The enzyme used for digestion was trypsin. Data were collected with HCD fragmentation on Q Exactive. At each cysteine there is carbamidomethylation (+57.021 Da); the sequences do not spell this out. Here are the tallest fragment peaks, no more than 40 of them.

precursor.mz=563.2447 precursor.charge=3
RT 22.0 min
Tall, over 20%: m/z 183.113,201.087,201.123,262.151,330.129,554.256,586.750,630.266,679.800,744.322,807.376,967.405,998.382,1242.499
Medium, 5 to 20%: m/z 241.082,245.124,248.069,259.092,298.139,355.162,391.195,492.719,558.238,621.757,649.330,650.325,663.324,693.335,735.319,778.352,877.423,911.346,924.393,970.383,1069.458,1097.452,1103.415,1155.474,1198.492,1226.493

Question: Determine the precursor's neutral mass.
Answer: 1686.712 Da, the result of (m/z minus 1.00728) times 3.

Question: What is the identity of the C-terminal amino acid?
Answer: Arginine (R).

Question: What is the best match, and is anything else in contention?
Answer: {"AEEVSGMCNRYESR": "99%"}

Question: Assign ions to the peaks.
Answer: y2 at 262.151 | b2 at 201.087 | y10^2 at 630.266 | y12^2 at 744.322 | y11^2 at 679.800 | y7-NH3 at 967.405 | y9^2 at 586.750 | b3 at 330.129 | y10-NH3 at 1242.499 | y4 at 554.256 | y6-NH3 at 807.376 | y12-H2O^2 at 735.319 | y9-NH3 at 1155.474 | y7^2 at 492.719 | y2-NH3 at 245.124 | y8-H2O at 1097.452 | internal EE at 259.092 | internal EE-H2O at 241.082 | y5-NH3 at 693.335 | y8^2 at 558.238 | y10-NH3^2 at 621.757 | y3 at 391.195

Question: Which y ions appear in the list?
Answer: y2, y3, y4, y7, y8, y9, y10, y11 and y12.

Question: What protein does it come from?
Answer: Clathrin heavy chain (LMXM_36_1630, E9AST4), residues 1297 to 1310.

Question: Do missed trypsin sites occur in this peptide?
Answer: 1, on the C-terminal side of R10.

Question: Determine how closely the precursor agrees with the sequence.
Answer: Calculated m/z: 563.2436; error: +1.9 ppm.